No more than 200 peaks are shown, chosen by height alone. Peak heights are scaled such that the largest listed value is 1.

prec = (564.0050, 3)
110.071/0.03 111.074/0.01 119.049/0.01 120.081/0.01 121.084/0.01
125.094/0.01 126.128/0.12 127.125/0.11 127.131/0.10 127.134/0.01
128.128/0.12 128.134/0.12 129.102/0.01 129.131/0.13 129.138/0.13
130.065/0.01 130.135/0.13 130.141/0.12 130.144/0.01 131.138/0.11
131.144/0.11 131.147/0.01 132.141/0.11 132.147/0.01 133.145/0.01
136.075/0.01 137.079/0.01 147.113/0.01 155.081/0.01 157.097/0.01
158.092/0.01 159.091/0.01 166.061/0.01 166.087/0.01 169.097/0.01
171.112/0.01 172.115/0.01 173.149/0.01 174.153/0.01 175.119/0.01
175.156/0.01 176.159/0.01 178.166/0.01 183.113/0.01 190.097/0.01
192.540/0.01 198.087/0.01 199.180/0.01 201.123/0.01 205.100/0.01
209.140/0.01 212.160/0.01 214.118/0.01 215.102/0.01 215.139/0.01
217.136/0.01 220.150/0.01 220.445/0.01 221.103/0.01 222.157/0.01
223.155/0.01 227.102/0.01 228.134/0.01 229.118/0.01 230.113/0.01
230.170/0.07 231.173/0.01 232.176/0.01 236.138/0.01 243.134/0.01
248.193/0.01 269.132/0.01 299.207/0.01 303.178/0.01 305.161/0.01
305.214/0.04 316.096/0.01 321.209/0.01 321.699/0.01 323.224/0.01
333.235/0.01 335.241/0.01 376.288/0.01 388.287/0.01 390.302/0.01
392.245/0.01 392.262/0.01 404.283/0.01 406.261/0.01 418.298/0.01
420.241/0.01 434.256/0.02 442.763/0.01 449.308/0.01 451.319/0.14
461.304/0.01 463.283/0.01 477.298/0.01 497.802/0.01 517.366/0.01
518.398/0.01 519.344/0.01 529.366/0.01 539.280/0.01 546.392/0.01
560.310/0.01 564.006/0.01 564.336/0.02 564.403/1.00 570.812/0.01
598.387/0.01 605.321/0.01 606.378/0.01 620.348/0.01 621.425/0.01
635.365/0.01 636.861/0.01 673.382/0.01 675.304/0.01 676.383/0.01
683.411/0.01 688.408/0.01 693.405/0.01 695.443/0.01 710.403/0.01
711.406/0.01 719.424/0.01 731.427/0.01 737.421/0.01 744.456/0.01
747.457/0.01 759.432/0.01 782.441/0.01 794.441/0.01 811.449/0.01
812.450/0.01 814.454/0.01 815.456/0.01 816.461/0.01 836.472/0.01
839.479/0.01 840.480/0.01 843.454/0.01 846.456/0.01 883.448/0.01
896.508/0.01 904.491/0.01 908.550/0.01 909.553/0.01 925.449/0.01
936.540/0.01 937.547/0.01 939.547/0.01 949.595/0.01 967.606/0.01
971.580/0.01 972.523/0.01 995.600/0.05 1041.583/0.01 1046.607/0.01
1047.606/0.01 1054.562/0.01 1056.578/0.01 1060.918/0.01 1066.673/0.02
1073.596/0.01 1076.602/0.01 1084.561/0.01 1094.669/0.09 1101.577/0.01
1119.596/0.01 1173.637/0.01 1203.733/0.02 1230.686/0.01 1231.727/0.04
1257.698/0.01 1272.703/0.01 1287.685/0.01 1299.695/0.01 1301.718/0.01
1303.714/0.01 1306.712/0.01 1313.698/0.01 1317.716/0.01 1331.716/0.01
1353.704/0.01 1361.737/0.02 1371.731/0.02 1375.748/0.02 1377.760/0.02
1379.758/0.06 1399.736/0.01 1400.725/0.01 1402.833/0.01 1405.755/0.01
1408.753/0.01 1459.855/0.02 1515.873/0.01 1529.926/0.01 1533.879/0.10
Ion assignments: nothing assigned
Rank 1: no peptide assigned
Measured neutral mass: 1688.993 Da

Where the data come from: The material is from Mus musculus. Experimental condition: material: chondrocytes; extract: total protein (unenriched); fraction: 10. enzyme=trypsin. Instrument | Orbitrap Fusion Lumos.